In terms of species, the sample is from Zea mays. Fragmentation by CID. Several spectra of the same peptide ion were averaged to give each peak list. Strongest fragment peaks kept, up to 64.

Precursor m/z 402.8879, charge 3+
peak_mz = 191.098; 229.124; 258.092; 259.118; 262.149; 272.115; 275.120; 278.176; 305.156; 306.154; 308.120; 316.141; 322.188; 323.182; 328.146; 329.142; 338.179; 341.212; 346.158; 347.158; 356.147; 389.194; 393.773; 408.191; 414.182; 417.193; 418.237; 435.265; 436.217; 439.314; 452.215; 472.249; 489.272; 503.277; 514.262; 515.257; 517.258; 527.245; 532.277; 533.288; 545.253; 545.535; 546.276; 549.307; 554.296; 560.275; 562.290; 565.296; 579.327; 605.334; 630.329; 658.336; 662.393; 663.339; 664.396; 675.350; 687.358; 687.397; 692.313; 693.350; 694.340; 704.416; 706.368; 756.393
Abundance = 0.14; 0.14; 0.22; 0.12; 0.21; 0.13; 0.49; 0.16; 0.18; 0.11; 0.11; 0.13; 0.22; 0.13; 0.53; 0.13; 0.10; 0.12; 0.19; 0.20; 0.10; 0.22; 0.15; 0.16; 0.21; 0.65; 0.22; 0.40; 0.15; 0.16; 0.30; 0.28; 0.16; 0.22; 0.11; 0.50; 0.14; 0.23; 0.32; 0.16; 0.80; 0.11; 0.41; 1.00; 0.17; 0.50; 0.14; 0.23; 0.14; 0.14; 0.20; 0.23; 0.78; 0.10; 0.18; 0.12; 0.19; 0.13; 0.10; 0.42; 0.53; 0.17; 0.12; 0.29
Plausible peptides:
#1 HHAAQLNLFR, confident
Chemical formula: C54H83N19O13
Calculated mass: 1205.6418 Da
Explained intensity: 45%
Bonds covered: 7 of 9
Residues the ladder does not order: F9-R10
Peaks accounted for: 275.120 [b2], 305.156 [y2-NH3], 322.188 [y2], 323.182 [y5-NH3(2+)], 328.146 [b3-H2O], 341.212 [int(LNL)], 346.158 [b3], 389.194 [a4], 408.191 [int(HAAQ)], 417.193 [b4], 418.237 [y3-NH3], 435.265 [y3], 517.258 [a5], 527.245 [b5-H2O], 532.277 [y4-NH3], 533.288 [y4-NH3 iso1], 545.253 [b5], 549.307 [y4], 658.336 [b6], 662.393 [y5]